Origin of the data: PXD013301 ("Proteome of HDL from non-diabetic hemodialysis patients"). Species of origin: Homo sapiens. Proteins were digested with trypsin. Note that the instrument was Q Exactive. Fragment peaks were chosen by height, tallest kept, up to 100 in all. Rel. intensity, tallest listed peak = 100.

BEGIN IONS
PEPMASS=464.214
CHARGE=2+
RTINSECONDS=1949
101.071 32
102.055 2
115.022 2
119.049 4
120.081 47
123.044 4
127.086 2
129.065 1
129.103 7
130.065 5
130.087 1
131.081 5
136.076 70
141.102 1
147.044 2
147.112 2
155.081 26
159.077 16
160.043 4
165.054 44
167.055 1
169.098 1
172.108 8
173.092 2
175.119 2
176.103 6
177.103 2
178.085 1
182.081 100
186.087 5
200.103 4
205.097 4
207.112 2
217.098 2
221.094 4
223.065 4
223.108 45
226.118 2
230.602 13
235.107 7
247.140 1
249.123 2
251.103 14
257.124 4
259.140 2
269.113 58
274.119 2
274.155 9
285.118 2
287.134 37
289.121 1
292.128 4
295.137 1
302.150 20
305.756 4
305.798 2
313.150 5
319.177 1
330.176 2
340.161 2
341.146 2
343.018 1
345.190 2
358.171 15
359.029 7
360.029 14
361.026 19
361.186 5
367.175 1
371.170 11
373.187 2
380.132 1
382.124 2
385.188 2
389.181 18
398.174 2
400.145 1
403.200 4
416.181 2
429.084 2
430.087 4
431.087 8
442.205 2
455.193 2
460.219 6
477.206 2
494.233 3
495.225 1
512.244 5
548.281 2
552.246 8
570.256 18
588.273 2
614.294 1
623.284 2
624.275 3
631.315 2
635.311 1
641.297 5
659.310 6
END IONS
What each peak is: 101.071 imm Q, 120.081 imm F, 127.086 internal PG-CO, 131.081 a2, 136.076 imm Y, 141.102 internal AP-CO, 155.081 internal PG, 159.077 b2, 169.098 internal AP, 172.108 internal QA-CO, 177.103 internal GF-CO, 182.081 y1, 186.087 internal GQ, 200.103 internal QA, 205.097 internal GF, 207.112 internal FS-CO, 217.098 internal FS-H2O, 226.118 internal APG, 235.107 internal FS, 251.103 y2-H2O, 257.124 internal GQA, 259.140 a3, 269.113 y2, 274.119 internal GFS-H2O, 287.134 b3, 292.128 internal GFS, 302.150 internal PGF, 330.176 a4, 340.161 b4-H2O, 341.146 b4-NH3, 358.171 b4, 373.187 internal APGF, 389.181 internal PGFS, 398.174 y3-H2O, 416.181 y3, 455.193 y4-H2O, 494.233 b6-H2O, 495.225 b6-NH3, 512.244 b6, 552.246 y5-H2O, 570.256 y5, 623.284 y6-H2O, 631.315 a7, 641.297 y6, 659.310 b7
Peptide call: TGQAPGFSY
Certainty: 0.99
Elemental formula: C42H58N10O14
Explained intensity: 67%
Backbone bonds with an ion: 6 of 8
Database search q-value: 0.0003
Protein match: Cytochrome c (CYCS, P62894)
Residues: 41-49
Cleavage: one end was not made by the enzyme